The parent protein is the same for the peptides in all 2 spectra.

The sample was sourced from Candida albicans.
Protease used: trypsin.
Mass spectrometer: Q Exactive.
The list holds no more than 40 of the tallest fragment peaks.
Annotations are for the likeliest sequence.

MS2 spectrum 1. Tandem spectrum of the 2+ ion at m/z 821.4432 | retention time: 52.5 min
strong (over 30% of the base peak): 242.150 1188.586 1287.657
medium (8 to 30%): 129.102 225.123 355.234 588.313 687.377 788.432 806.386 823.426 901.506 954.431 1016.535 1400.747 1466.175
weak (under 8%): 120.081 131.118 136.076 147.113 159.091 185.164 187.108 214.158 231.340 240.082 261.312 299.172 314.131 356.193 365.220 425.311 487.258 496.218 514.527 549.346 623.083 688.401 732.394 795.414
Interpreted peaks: {"a2": 214.158, "b2-NH3": 225.123, "b2": 242.150, "b3": 355.234, "y3-NH3": 356.193, "y4": 487.258, "y5": 588.313, "y6": 687.377, "y7": 788.432, "y8": 901.506, "y9": 1016.535, "y11": 1188.586, "y12": 1287.657, "y13": 1400.747}
Match: IQIVGDDLTVTNPTR - 0.99

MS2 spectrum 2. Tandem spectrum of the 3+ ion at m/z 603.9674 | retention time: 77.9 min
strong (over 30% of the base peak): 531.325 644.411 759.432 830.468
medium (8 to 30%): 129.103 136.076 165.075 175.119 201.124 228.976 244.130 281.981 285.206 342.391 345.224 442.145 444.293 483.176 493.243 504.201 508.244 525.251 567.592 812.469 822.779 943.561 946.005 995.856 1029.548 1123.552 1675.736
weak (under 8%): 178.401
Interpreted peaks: {"y1": 175.119, "internal LS": 201.124, "internal SVG": 244.130, "y3": 345.224, "y4": 444.293, "b5": 504.201, "y5": 531.325, "y6": 644.411, "y7": 759.432, "y8-H2O": 812.469, "y8": 830.468, "y9": 943.561}
Match: SGETEDTFIADLSVGLR - 0.99

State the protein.
Enolase 1 (ENO1, P30575).

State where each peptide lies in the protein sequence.
IQIVGDDLTVTNPTR (319-333), SGETEDTFIADLSVGLR (379-395).

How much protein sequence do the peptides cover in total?
Residue count: 32 covered of 440 total (7%).